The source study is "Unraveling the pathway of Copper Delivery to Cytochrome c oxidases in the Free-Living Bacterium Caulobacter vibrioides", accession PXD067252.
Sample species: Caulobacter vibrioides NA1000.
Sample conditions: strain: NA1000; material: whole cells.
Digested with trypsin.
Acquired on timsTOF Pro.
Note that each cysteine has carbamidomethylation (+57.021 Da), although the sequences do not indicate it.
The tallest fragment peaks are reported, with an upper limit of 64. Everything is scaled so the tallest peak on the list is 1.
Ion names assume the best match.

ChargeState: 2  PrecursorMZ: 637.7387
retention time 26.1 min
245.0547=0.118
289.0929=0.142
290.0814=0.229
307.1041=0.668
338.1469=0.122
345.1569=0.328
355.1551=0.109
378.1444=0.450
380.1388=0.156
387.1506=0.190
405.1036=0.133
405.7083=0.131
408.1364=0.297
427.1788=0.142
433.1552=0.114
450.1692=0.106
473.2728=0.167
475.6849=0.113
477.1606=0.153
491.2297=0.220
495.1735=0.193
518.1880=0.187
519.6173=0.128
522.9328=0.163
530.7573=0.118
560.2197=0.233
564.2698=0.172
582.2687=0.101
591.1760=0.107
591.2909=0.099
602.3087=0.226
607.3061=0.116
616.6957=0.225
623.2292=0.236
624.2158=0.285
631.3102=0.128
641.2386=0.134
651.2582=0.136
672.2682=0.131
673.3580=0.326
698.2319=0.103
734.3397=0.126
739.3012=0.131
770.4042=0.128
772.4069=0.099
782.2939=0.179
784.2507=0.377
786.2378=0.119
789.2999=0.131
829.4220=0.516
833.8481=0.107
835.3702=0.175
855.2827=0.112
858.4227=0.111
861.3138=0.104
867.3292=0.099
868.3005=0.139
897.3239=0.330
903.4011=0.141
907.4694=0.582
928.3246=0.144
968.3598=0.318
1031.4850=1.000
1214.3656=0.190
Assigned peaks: 307.1041 y_2 +CQ | 378.1444 y_3 +A | 491.2297 y_4 +L | 651.2582 y_5 +C | 380.1388 b_3 +TDY | 495.1735 b_4 +D | 624.2158 b_5 +E | 784.2507 b_6 +C | 897.3239 b_7 +L | 968.3598 b_8 +A | 290.0814 y_2-NH3 | 477.1606 b_4-H2O | 345.1569 CLA internal | 518.1880 DECL internal
Suggested sequence: TDYDECLACQ
Assignment confidence: firm
PTMs: only the fixed ones; Elemental formula: C50H75N13O22S2; Theoretical neutral mass: 1273.4591 Da; Precursor error: +2.9 ppm; Bonds covered: 6 of 9; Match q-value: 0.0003; Protein match: Ribonucleoside-diphosphate reductase (CCNA_03607, A0A0H3CC10); Observed mass: 1273.463 Da